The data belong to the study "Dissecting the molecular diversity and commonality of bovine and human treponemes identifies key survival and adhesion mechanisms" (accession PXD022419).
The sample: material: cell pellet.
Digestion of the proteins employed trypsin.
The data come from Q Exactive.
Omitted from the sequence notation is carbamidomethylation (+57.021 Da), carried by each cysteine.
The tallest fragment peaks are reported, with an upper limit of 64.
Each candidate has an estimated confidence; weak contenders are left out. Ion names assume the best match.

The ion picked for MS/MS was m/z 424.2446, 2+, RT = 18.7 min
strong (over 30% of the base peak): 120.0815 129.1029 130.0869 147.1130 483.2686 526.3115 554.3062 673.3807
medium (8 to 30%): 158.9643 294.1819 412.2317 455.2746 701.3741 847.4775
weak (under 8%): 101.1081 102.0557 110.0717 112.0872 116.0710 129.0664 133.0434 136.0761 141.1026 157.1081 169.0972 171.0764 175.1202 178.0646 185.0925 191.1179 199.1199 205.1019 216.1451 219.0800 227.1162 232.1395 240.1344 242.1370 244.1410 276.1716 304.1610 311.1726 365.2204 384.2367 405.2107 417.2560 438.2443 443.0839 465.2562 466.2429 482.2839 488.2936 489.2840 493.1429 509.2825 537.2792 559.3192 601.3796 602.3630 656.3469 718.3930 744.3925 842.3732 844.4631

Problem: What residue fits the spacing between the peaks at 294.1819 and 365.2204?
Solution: Subtraction gives 71.0385, which matches the residue mass of alanine (A) (71.0371).

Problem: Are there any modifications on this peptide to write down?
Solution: No modification to report.

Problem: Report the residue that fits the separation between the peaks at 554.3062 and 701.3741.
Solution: Measured gap 147.0679 versus residue mass 147.0684: a match to phenylalanine (F).

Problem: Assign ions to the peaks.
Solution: 147.11 (y1 +K), 294.18 (y2 +F), 365.22 (y3 +A), 244.14 (b2 +RS), 412.23 (b4 +PA), 483.27 (b5 +A), 242.14 (b5 2+), 554.31 (b6 +A), 701.37 (b7 +F), 129.10 (y1-H2O), 130.09 (y1-NH3), 276.17 (y2-H2O), 227.12 (b2-NH3), 465.26 (b5-H2O), 466.24 (b5-NH3), 537.28 (b6-NH3), 216.15 (a2), 384.24 (a4), 455.27 (a5), 526.31 (a6), 673.38 (a7), 847.48 (precursor), 141.10 (int(PA-CO)), 169.10 (int(PA)), 185.09 (int(SP)), 240.13 (int(PAA)), 311.17 (int(PAAA)), 101.11 (imm(K)), 112.09 (imm(R-NH3)), 120.08 (imm(F))

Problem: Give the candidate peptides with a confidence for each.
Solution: RSPAAAFK
Estimated confidence: confident
Lower-ranked matches: none in contention

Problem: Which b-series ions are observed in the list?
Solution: b2, b4, b5, b6 and b7.

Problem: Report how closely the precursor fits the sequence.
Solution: The calculated m/z equals 424.2429; accordingly, the error equals +4.1 ppm.

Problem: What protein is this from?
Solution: Pyruvate, phosphate dikinase (ppdK, A0A0B7GVS2, Treponema phagedenis), residues 356 to 363.